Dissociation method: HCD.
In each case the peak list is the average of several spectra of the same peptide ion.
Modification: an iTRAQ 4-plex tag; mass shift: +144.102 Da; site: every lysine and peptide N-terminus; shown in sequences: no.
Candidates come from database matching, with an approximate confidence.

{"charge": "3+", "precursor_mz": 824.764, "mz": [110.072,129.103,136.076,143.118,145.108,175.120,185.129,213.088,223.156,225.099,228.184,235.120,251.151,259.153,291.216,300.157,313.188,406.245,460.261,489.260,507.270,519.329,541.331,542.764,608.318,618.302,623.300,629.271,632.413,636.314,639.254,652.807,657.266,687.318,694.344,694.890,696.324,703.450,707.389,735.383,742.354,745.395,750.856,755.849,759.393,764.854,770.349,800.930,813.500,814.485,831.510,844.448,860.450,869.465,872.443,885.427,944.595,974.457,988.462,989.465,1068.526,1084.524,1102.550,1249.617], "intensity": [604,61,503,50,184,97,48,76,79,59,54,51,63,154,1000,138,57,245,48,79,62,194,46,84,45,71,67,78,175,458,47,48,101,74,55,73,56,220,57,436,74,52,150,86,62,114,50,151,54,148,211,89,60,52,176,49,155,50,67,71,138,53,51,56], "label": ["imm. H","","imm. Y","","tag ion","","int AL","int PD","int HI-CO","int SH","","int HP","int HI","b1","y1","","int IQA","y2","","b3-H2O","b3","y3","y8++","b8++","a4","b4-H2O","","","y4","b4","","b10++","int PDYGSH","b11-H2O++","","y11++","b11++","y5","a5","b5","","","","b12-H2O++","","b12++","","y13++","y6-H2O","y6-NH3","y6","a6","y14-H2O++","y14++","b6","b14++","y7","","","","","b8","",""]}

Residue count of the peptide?
Number of residues: 19.

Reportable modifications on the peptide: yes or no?
None to report.

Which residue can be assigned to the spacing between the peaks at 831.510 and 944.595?
For a gap of 113.085, the match is leucine or isoleucine (L/I), with residue mass 113.084.

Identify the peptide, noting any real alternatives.
NFTEVHPDYGSHIQALLDK
Assignment confidence: 0.99

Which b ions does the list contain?
b1, b3, b4, b5, b6, b8, b10, b11, b12 and b14.

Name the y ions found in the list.
y1, y2, y3, y4, y5, y6, y7, y8, y11, y13 and y14.

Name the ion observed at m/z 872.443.
m/z 872.443 is b6: the first 6 residues (NFTEVH), charge 1+.